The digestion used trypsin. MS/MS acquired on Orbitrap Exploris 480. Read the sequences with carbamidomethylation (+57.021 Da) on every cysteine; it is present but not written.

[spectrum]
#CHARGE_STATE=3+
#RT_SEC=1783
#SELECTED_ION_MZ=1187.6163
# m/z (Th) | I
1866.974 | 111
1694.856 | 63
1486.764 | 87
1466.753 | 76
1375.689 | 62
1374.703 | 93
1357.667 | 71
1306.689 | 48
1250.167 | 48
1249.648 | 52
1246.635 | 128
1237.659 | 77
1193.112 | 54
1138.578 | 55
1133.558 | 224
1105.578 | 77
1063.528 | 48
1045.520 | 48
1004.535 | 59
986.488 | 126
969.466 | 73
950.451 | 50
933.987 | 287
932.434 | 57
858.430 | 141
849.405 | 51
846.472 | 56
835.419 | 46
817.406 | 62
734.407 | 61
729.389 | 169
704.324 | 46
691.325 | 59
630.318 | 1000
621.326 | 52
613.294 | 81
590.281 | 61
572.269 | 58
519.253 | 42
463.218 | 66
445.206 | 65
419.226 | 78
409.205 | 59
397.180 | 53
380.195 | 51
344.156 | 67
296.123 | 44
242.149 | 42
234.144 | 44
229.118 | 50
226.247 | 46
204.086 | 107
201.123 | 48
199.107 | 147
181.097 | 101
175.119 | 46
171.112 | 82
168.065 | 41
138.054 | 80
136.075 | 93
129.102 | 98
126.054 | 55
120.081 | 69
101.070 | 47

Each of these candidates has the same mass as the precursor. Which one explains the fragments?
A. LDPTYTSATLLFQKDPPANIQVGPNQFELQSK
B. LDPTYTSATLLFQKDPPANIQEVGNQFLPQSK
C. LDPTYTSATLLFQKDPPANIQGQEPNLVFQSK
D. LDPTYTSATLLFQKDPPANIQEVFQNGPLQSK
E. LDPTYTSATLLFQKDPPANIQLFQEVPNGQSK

E = LDPTYTSATLLFQKDPPANIQLFQEVPNGQSK. Matched b and y fragment ions: 14 for A, 15 for B, 14 for C, 15 for D and 20 for E.

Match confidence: 99%
Assignments:
| m/z | ion |
|---|---|
| 234.144 | y2 +SK |
| 419.226 | y4 +GQ |
| 630.318 | y6 +PN |
| 729.389 | y7 +V |
| 858.430 | y8 +E |
| 986.488 | y9 +Q |
| 1133.558 | y10 +F |
| 1246.635 | y11 +L |
| 1374.703 | y12 +Q |
| 1866.974 | y17 |
| 933.987 | y17²⁺ |
| 1193.112 | y21²⁺ |
| 1249.648 | y22²⁺ +L |
| 229.118 | b2 +LD |
| 590.281 | b5 +PTY |
| 691.325 | b6 +T |
| 849.405 | b8 +SA |
| 950.451 | b9 +T |
| 1063.528 | b10 +L |
| 1694.856 | b15 |
| 129.102 | y1-H2O |
| 613.294 | y6-NH3 |
| 969.466 | y9-NH3 |
| 1357.667 | y12-NH3 |
| 409.205 | b4-H2O |
| 572.269 | b5-H2O |
| 932.434 | b9-H2O |
| 1045.520 | b10-H2O |
| 201.123 | a2 |
| 171.112 | PT-CO internal |
| 181.097 | PT-H2O internal |
| 199.107 | PT internal |
| 242.149 | IQ internal |
| 380.195 | PPAN internal |
| 397.180 | PNGQ internal |
| 463.218 | PTYT internal |
| 519.253 | FQKD internal |
| 101.070 | imm. Q |
| 120.081 | imm. F |
| 136.075 | imm. Y |